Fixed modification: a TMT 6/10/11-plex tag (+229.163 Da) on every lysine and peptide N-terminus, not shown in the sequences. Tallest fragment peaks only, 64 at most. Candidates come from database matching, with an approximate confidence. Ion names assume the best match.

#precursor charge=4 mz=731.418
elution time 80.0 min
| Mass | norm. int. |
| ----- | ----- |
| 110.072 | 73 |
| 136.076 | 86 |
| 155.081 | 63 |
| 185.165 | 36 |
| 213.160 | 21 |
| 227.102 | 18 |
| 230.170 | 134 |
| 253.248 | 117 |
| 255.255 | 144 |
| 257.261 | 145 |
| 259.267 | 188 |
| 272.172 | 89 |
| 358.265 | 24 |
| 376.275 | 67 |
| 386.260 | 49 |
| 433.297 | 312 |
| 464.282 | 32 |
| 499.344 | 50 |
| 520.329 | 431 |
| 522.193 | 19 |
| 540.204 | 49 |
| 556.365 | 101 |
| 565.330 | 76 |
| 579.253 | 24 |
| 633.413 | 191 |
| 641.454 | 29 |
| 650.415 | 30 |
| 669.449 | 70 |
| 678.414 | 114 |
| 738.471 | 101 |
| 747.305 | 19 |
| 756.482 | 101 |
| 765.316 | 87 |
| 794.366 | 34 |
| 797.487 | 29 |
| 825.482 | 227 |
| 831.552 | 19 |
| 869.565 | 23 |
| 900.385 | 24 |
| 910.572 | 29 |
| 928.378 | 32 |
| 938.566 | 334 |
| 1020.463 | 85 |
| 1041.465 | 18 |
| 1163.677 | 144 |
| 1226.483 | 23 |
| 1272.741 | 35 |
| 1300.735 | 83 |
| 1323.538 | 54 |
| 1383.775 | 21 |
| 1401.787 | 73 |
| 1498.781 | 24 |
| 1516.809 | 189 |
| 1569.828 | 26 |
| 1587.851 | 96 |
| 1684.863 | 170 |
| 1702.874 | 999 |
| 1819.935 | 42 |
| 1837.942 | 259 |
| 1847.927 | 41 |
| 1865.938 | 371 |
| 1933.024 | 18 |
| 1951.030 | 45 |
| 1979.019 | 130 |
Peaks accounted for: 376.28 y1 +K, 433.30 y2 +G, 520.33 y3 +S, 633.41 y4 +L, 831.55 y6 +VV, 464.28 b2 +PH, 565.33 b3 +T, 678.41 b4 +I, 825.48 b5 +F, 938.57 b6 +L, 1163.68 b8 +PQ, 1300.74 b9 +H, 1401.79 b10 +T, 1516.81 b11 +D, 1587.85 b12 +A, 1702.87 b13 +D, 1865.94 b14 +Y, 1979.02 b15 +I, 358.27 y1-18, 1383.78 b10-18, 1569.83 b12-18, 1684.86 b13-18, 1847.93 b14-18, 650.42 a4, 797.49 a5, 910.57 a6, 1272.74 a9, 1837.94 a14, 1951.03 a15, 185.17 LV-28 internal, 213.16 LV internal, 579.25 PQHTD internal, 110.07 immonium H, 136.08 immonium Y, 230.17 intact tag
Candidate: PHTIFLPQHTDADYILVVLSGK
How sure: 99%
Elemental formula: C131[13C]8H218N30[15N]2O36; Calculated mass: 2921.6421 Da; Backbone bonds with an ion: 18 of 21; Observed mass: 2921.643 Da; Order not shown by the fragments: P1-H2, P7-Q8

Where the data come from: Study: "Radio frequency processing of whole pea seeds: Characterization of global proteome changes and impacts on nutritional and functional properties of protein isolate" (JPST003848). The sample was taken from Lathyrus oleraceus subsp. oleraceus. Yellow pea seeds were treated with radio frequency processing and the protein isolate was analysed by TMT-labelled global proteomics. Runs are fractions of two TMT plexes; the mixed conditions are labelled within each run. Conditions of this sample: material: seed protein isolate. The protease used was trypsin. Tandem mass spectra were obtained on Q Exactive.